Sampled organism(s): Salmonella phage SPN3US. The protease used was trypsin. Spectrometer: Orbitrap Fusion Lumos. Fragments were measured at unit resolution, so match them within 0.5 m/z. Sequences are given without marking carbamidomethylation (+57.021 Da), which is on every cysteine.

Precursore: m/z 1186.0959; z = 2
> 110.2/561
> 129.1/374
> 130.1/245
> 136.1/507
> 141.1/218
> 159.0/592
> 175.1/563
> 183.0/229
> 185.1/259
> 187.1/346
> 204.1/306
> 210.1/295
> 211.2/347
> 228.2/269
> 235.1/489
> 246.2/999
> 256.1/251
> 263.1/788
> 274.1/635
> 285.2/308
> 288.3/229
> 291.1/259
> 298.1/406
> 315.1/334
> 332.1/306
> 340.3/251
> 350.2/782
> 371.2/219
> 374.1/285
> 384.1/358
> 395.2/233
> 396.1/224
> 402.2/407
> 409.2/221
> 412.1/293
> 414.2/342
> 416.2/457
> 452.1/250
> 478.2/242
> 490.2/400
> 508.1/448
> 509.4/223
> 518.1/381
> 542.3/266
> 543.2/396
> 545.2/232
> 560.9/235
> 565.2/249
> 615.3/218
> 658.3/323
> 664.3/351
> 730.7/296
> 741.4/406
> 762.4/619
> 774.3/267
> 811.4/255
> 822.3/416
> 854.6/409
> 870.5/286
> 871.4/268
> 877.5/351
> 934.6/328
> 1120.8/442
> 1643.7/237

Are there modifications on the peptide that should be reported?
Yes; oxidation on M14.

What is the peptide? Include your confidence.
YVSWQPSPLEHIEM(ox)LEQLR
Confidence in the match: 99%
Other contenders: none in contention

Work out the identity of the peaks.
175.1: y1 | 288.3: y2 | 416.2: y3 | 545.2: y4 | 658.3: y5 | 934.6: y7 | 762.4: y12^2 | 854.6: y14^2 | 263.1: b2 | 350.2: b3 | 664.3: b5 | 332.1: b3-H2O | 235.1: a2 | 110.2: immonium H | 159.0: immonium W

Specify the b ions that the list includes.
b2, b3 and b5.

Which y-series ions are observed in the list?
y1, y2, y3, y4, y5, y7, y12 and y14.

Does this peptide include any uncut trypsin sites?
None present.

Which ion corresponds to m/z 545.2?
Ion: y4. m/z: 545.2. Corresponds to the last 4 residues (EQLR), charge 1+.